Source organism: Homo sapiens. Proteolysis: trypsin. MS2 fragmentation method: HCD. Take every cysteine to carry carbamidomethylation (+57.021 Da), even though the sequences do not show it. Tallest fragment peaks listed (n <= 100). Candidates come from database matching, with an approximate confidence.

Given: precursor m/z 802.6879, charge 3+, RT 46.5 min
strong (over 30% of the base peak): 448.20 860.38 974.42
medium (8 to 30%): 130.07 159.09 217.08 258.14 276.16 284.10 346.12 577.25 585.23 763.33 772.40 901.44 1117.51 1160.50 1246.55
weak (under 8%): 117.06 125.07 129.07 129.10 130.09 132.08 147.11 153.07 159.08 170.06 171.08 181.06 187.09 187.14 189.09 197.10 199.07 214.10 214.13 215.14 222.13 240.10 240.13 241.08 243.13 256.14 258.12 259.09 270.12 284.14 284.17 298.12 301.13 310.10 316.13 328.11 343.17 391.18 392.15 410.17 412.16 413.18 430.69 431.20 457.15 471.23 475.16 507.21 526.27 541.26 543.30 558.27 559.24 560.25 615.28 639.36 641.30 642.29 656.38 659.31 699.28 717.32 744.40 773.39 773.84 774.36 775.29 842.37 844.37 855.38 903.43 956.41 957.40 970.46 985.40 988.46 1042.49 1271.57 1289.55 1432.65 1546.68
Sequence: GREQSTLESEEWNPWEGDEK
Conf.: 99%
Modified residues: none; Chemical formula: C102H148N28O40; Calculated monoisotopic mass: 2405.0408 Da; Precursor mass error: +0.5 ppm; Cleavages seen: 18 of 19; Species: Homo sapiens; Stretches of unproven order: G1-R2
Peak labels:
ion	m/z
y(1)-H2O	129.10
y(1)-NH3	130.09
y(1)	147.11
W immonium	159.09
int ST-H2O	171.08
int TL-CO	187.14
int ST	189.09
b(2)-NH3	197.10
int ES-H2O	199.07
b(2)	214.13
int TL	215.14
int ES	217.08
int EE-H2O	241.08
int LE	243.13
int PW-CO	256.14
y(2)-H2O	258.14
int EE	259.09
y(2)	276.16
int PW	284.14
int EW-H2O	298.12
int WN	301.13
int EW	316.13
int ESE-H2O	328.11
b(3)	343.17
int ESE	346.12
y(3)	391.18
int PWE	413.18
y(7)++	430.69
y(4)	448.20
b(4)	471.23
b(5)	558.27
y(5)-H2O	559.24
y(5)	577.25
int PWEGD	585.23
b(6)-H2O	641.30
b(6)	659.31
a(7)	744.40
y(6)	763.33
b(7)	772.40
b(13)++	773.84
y(7)-H2O	842.37
y(7)	860.38
b(8)	901.44
y(8)-H2O	956.41
y(8)-NH3	957.40
b(9)-H2O	970.46
y(8)	974.42
b(9)	988.46
b(10)	1117.51
y(9)	1160.50
b(11)	1246.55
y(10)	1289.55
b(12)	1432.65
b(13)	1546.68